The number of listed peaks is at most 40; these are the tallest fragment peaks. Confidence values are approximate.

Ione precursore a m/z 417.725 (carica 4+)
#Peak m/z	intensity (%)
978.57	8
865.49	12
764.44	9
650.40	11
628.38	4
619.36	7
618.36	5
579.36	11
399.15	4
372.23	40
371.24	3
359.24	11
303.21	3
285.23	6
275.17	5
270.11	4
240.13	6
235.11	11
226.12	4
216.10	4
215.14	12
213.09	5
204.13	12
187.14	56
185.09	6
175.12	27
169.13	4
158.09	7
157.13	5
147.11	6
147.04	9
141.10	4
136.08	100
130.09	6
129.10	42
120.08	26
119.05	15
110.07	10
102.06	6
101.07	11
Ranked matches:
  YPDGEKLTNAYLKR - 99%
Modifications: none
Chemical formula: C75H118N20O23
Intensity explained: 39%
Protein: Lipoprotein (HMPREF9195_01444, A0AA87NQL0)
Protein positions: 611-624
Observed mass: 1666.871 Da
Order not shown by the fragments: Y1-G4, E5-K6, Y11-L12
Interpreted peaks: 136.08 = Y immonium, 175.12 = y1, 865.49 = y7, 650.40 = y5, 579.36 = y4, 764.44 = y6, 978.57 = y8, 158.09 = y1-NH3, 102.06 = E immonium, 618.36 = y10++, 399.15 = internal PDGE, 270.11 = internal PDG, 303.21 = y2

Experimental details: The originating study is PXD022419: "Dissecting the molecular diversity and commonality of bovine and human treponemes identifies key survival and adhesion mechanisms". Sample details: material: cell pellet. The digesting enzyme was trypsin. The data come from Q Exactive.